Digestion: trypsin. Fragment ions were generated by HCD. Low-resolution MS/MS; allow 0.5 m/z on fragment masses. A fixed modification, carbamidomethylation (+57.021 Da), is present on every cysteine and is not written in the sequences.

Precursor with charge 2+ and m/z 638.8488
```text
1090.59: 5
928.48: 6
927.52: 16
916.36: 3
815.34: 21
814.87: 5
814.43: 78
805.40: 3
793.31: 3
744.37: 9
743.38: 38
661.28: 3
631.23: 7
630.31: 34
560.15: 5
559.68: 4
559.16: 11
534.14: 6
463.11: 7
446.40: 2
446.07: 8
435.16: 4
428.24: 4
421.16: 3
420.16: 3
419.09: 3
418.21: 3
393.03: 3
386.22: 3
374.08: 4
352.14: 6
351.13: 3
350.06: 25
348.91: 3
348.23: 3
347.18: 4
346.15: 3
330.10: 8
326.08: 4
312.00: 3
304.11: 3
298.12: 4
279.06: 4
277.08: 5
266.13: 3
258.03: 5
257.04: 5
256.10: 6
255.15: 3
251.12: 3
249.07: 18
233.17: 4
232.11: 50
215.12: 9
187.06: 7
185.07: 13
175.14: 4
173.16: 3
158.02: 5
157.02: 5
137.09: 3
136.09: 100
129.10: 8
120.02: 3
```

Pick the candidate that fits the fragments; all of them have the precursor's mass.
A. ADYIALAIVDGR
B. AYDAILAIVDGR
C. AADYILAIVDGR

The answer is A.

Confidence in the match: firm
Labelled peaks: immonium Y 136.09, y8 814.43, y2 232.11, y7 743.38, y6 630.31, b3 350.06, y9 927.52, y5 559.16, y2-NH3 215.12, y7 13C 744.37, y4 446.07, y3-NH3 330.10, b2 187.06, b4 463.11, y6 13C 631.23, b5 534.14, y9 13C 928.48, y1-H2O 157.02, y10 1090.59, y4-H2O 428.24, y1 175.14, y3 347.18, a4 435.16, b3 13C 351.13